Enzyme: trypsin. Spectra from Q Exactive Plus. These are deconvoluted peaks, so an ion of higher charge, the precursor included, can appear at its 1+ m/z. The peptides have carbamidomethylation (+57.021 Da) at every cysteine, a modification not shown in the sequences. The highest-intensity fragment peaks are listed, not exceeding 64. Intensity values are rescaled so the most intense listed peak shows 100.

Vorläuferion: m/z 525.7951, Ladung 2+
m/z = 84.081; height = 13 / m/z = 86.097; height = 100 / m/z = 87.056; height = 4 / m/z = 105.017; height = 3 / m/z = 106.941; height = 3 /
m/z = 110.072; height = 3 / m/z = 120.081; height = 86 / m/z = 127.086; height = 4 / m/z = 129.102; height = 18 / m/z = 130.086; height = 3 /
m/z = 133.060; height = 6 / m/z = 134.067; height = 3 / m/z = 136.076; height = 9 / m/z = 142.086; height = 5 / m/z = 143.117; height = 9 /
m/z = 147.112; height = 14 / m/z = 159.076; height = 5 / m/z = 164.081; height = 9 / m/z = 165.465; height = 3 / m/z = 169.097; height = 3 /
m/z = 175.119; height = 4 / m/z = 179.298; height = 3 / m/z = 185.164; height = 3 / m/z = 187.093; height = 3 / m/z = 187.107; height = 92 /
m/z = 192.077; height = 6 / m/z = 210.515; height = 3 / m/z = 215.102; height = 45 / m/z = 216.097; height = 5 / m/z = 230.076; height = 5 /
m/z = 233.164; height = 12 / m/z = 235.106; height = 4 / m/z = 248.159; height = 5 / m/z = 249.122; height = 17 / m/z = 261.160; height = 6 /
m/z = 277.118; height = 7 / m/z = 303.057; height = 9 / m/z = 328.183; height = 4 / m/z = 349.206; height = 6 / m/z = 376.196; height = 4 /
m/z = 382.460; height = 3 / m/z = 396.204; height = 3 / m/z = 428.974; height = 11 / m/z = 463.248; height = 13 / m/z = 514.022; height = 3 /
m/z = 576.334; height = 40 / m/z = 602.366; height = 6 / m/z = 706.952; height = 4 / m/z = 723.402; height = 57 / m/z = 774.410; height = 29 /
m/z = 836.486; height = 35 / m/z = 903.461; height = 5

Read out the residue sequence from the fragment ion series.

The 2+ precursor at m/z 525.7951 corresponds to a neutral mass of 1049.576 Da.

We read the y series from the C-terminus, starting from water plus a proton (19.018):
y1 147.112: +128.094 = K
y2 248.159: +101.047 = T
y3 349.206: +101.047 = T
y4 463.248: +114.042 = N
y5 576.334: +113.086 = L/I
y6 723.402: +147.068 = F
y7 836.486: +113.084 = L/I
Difference between MH+ and the last y ion: 214.10 = a gap, perhaps D + V

For the b series, read from the N-terminus and start from a proton (1.007):
b2 215.102: +214.095 = a gap, perhaps D + V
b3 328.183: +113.081 = L/I

What the steps support is [214.095]LFLNTTK; they leave the rest open. L = Leu or Ile.

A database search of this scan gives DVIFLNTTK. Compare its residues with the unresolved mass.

DV weighs 214.095, for the gap of 214.095.
Calculated mass 1049.576 Da; observed 1049.576 Da.

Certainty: 99%
Assigned peaks: {"84.08": "Imm-K-NH3", "86.10": "Imm-L/I", "87.06": "Imm-N", "120.08": "Imm-F", "129.10": "y1-H2O", "130.09": "y1-NH3", "147.11": "y1", "187.11": "a2", "215.10": "b2", "216.10": "NT internal", "233.16": "IF-CO internal", "248.16": "y2", "261.16": "IF internal", "328.18": "b3", "349.21": "y3", "463.25": "y4", "576.33": "y5", "723.40": "y6", "836.49": "y7"}